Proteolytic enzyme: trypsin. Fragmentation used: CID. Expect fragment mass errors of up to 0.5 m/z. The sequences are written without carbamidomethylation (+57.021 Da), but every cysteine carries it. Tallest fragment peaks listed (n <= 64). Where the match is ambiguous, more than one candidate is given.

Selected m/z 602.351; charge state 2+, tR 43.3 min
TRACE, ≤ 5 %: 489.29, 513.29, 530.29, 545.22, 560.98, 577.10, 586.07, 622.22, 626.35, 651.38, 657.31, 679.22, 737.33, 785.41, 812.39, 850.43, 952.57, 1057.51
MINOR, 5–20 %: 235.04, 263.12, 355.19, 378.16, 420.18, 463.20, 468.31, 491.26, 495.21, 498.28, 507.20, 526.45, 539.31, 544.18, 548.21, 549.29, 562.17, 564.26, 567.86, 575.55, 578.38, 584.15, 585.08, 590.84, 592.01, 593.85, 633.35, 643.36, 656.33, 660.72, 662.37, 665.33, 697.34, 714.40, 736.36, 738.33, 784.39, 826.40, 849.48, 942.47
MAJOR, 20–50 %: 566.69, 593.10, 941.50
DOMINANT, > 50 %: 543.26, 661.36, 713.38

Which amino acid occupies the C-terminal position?
It is lysine (K).

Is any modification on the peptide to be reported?
No modification to report.

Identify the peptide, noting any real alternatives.
ALAVLASASSVSK 99%

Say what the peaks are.
b_4	355.19
y_4	420.18
b_5	468.31
y_5-H2O	489.29
y_5	507.20
b_6	539.31
y_6	578.38
b_7	626.35
y_7	665.33
b_8	697.34
y_8	736.36
y_8+i	737.33
b_9	784.39
b_9+i	785.41
y_9	849.48
y_9+i	850.43
b_11-H2O	952.57
b_12	1057.51

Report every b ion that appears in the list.
b4, b5, b6, b7, b8, b9 and b12.

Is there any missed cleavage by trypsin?
Zero.

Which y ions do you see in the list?
y4, y5, y6, y7, y8 and y9.

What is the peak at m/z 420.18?
m/z 420.18 = y_4; the last 4 residues (SVSK), charge 1+.